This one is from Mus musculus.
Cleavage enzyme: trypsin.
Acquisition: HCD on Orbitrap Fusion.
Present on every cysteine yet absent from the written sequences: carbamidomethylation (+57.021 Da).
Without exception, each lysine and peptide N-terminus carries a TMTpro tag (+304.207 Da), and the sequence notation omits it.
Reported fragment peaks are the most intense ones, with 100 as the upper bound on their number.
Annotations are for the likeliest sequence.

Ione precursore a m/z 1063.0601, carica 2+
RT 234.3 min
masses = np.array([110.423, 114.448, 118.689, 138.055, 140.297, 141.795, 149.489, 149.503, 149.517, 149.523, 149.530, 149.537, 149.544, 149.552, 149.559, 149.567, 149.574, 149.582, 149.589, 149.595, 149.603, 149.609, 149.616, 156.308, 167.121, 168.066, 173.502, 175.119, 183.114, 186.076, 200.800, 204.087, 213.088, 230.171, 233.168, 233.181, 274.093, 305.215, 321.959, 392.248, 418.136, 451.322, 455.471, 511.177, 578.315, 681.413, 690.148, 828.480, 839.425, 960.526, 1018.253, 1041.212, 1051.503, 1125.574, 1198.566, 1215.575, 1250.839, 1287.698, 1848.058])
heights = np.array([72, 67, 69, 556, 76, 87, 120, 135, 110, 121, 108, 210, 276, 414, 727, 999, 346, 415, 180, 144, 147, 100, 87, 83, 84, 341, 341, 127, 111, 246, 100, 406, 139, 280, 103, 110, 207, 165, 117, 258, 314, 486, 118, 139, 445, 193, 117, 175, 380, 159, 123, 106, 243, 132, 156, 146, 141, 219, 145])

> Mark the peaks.
y1 +K at 451.322; y3 +TE at 681.413; y4 +F at 828.480; b1 +S at 392.248; b3 +AD at 578.315; b5 +FN at 839.425; b7 +PD at 1051.503; b8 +F at 1198.566; tag ion at 305.215

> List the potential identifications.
{"SADFNPDFVFTEK": "very high"}

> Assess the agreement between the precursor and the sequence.
Expected m/z 1063.0585; deviation +1.5 ppm.

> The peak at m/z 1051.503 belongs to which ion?
m/z 1051.503 is b7: the first 7 residues (SADFNPD), charge 1+.

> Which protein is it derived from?
Probable ATP-dependent RNA helicase DDX27 (Ddx27, Q921N6), residues 48 to 60.